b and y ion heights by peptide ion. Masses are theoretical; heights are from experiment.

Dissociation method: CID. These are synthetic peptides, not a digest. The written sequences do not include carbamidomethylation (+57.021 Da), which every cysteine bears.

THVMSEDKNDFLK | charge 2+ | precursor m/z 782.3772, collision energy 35
239.114 21 b2
260.197 3 y2
338.182 46 b3
407.265 17 y3
440.232 1 y7²⁺
469.223 11 b4
521.735 2 b9²⁺
522.292 6 y4
548.269 3 y9²⁺
556.255 7 b5
579.248 4 b10²⁺
613.790 2 y10²⁺
636.335 16 y5
652.782 19 b11²⁺
663.324 39 y11²⁺
685.297 10 b6
709.324 18 b12²⁺
731.853 19 y12²⁺
764.430 100 y6
800.324 25 b7
879.457 14 y7
928.419 7 b8
1008.500 14 y8
1042.462 3 b9
1095.532 34 y9
1157.489 30 b10
1226.572 75 y10
1304.558 10 b11
1325.641 60 y11
1417.642 17 b12

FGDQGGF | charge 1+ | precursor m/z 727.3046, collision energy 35
205.097 2 b2
223.108 1 y2
280.129 2 y3
320.124 39 b3
408.188 27 y4
448.183 100 b4
505.204 58 b5
523.215 25 y5
562.226 85 b6
580.236 22 y6

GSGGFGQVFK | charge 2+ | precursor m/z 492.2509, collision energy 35
145.061 5 b2
147.113 7 y1
202.082 2 b3
259.104 10 b4
294.181 47 y2
363.203 8 y6²⁺
391.713 3 y7²⁺
393.250 19 y3
406.172 34 b5
420.224 72 y8²⁺
463.194 5 b6
463.740 17 y9²⁺
521.308 8 y4
578.330 100 y5
591.252 4 b7
690.321 24 b8
725.398 30 y6
782.420 18 y7
837.389 26 b9
839.441 44 y8

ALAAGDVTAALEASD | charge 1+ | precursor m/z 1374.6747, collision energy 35
421.157 2 y4
499.251 2 b6
598.320 12 b7
676.315 3 y7
699.367 9 b8
770.404 40 b9
777.362 12 y8
841.441 52 b10
876.431 3 y9
954.525 45 b11
1048.479 3 y11
1083.568 83 b12
1119.516 4 y12
1154.605 95 b13
1190.554 11 y13
1241.637 100 b14
1303.638 3 y14

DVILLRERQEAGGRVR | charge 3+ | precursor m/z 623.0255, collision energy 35
215.103 14 b2
308.188 14 y6²⁺
328.187 14 b3
436.738 14 y8²⁺
441.271 14 b4
498.303 43 b8²⁺
514.789 36 y9²⁺
544.331 7 y5
562.333 21 b9²⁺
579.310 100 y10²⁺
615.369 21 y6
626.854 21 b10²⁺
662.373 7 b11²⁺
710.456 14 b6
744.411 14 y7
770.445 7 y13²⁺
797.445 36 b14²⁺
839.499 43 b7
846.979 14 b15²⁺
872.470 14 y8

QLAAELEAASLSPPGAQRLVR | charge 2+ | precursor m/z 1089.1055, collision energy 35
711.912 12 y14²⁺
755.393 2 b7
826.430 1 b8
832.976 13 y16²⁺
896.542 1 y8
897.468 3 b9
933.016 2 y18²⁺
968.534 5 y19²⁺
984.500 1 b10
993.595 8 y9
1002.050 2 b20²⁺
1025.076 8 y20²⁺
1080.627 100 y10
1193.711 1 y11
1280.743 2 y12
1351.781 1 y13
1422.818 3 y14